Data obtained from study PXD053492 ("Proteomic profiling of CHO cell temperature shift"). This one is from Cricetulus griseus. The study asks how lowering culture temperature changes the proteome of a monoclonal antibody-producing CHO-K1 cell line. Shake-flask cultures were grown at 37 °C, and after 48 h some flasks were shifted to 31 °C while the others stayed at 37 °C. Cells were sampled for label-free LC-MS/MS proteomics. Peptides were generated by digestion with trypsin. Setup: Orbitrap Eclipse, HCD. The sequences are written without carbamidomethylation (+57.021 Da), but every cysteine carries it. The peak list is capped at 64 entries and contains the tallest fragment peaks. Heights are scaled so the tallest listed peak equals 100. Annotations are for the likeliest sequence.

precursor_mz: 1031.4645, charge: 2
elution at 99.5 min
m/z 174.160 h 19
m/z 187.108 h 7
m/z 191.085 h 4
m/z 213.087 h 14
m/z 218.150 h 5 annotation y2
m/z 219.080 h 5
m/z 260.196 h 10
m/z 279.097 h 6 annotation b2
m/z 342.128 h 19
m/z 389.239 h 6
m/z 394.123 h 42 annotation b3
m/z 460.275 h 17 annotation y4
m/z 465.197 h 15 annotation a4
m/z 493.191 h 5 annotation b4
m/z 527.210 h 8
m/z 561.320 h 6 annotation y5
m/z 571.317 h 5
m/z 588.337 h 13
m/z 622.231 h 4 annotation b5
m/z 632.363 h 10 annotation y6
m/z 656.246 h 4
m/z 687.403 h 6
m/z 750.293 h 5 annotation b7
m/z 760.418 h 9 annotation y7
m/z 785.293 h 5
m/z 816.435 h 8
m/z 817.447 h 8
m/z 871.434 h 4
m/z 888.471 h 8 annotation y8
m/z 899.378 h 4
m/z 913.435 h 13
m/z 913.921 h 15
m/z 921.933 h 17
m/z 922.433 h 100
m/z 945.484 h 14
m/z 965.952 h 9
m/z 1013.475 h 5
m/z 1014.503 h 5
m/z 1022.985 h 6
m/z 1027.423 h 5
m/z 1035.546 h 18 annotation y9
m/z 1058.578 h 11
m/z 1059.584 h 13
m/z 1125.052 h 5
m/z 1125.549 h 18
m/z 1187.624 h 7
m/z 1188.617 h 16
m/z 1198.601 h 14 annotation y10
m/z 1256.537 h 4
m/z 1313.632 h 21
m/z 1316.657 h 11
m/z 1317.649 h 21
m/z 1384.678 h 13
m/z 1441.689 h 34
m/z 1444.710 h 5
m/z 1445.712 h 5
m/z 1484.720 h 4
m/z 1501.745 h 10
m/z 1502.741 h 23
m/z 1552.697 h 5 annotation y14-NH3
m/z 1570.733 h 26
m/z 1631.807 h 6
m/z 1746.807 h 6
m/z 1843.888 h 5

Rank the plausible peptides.
YDDVEGANYFQQATELAK (secure)
Probably co-isolated: MSPDEGQEELEEVQAELK/2 at m/z 1030.97, with 219.080 is b2, 260.196 is y2, 389.239 is y3, 588.337 is y5, 687.403 is y6, 945.484 is y8, 1316.657 is y11, 1444.710 is y12